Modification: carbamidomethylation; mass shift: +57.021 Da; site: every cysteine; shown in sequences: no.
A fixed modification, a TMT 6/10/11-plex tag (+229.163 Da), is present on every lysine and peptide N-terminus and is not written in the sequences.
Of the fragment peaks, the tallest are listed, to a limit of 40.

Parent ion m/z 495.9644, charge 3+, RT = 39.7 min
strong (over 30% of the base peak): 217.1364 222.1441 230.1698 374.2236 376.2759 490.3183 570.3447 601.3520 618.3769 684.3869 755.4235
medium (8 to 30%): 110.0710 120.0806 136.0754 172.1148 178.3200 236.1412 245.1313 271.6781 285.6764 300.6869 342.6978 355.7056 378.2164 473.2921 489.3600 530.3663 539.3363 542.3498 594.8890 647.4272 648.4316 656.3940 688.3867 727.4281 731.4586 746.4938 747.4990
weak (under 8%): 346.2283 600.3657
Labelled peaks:
y1+: 376.2759
y2+: 490.3183
y3+: 618.3769
y4+: 731.4586
b2+: 374.2236
b4+: 570.3447
b5+: 684.3869
b6+: 755.4235
y2-NH3+: 473.2921
y3-H2O+: 600.3657
y3-NH3+: 601.3520
a2+: 346.2283
a4+: 542.3498
a5+: 656.3940
a6+: 727.4281
cleaved tag: 230.1698
Candidate peptides:
* GSPVNALQNK - 99%
Modifications: only the fixed ones
Elemental formula: C59[13C]8H114N16[15N]2O19
Precursor mass error: -0.2 ppm
Protein: THO complex subunit 2 (THOC2, Q8NI27)
Measured neutral mass: 1484.871 Da
Order taken from the database: G1-S2, P3-V4

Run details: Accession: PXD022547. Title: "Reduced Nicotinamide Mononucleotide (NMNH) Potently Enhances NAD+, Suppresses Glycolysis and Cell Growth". The biological source of the sample is Homo sapiens. Experimental condition: material: cultured cells. Peptides were generated by digestion with trypsin. The instrument was Orbitrap Fusion Lumos, and the fragmentation method was HCD.